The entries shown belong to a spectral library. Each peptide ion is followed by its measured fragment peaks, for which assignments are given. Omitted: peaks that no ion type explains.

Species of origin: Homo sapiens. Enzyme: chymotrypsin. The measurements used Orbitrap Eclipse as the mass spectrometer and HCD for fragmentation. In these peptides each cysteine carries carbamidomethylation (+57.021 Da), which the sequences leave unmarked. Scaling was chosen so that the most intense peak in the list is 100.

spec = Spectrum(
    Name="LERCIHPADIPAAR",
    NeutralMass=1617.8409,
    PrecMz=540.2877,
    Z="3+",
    mz=[175.1193, 240.1342, 243.1350, 284.1243, 397.2154, 405.2092, 405.7258, 414.2456, 527.3292, 534.2876, 546.7650, 559.2682, 642.3555, 644.3531, 672.3560, 713.3931, 781.4108, 809.4062],
    intensity=[15, 52, 10, 45, 21, 32, 54, 86, 62, 14, 33, 17, 59, 39, 58, 47, 37, 100],
    label=["y1", "internal PAA", "b2", "internal PAD", "y4-NH3", "b6++", "y8++", "y4", "y5", "precursor-H2O+++", "b9++", "b4", "y6", "a5", "b5", "y7", "a6", "b6"]
)
ID confidence: 0.99

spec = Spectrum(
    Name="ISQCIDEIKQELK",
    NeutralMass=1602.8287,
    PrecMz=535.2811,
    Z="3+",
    mz=[129.1019, 133.0426, 147.1124, 173.1282, 183.1122, 201.1231, 260.1968, 376.1293, 499.2862, 500.2758, 501.7767, 517.2985, 558.3226, 629.8302, 638.3352, 645.3956, 693.3616, 693.8557, 702.3683, 745.8823, 758.4779, 887.5193, 1002.5494, 1115.6356, 1275.6649],
    intensity=[65, 30, 35, 47, 26, 30, 50, 43, 28, 17, 21, 34, 17, 15, 49, 48, 37, 68, 18, 84, 26, 33, 100, 50, 55],
    label=["y1-H2O", "immonium C(cam)", "y1", "a2", "b2-H2O", "b2", "y2", "internal SQC", "y4-H2O", "y4-NH3", "y8++", "y4", "y9++", "y10-NH3++", "y10++", "y5", "y11-H2O++", "y11-NH3++", "y11++", "y12++", "y6", "y7", "y8", "y9", "y10"]
)
ID confidence: 0.99

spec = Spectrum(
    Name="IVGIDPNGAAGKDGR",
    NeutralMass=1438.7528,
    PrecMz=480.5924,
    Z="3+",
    mz=[185.1646, 232.1404, 463.2340, 471.7428, 515.2584, 532.2823, 603.3238, 614.3185, 731.3857, 845.4279, 942.4773],
    intensity=[71, 30, 21, 100, 27, 23, 45, 25, 41, 21, 58],
    label=["a2", "y2", "y10-NH3++", "y10++", "y5-NH3", "y5", "y6", "y13++", "y8", "y9", "y10"]
)
ID confidence: 0.99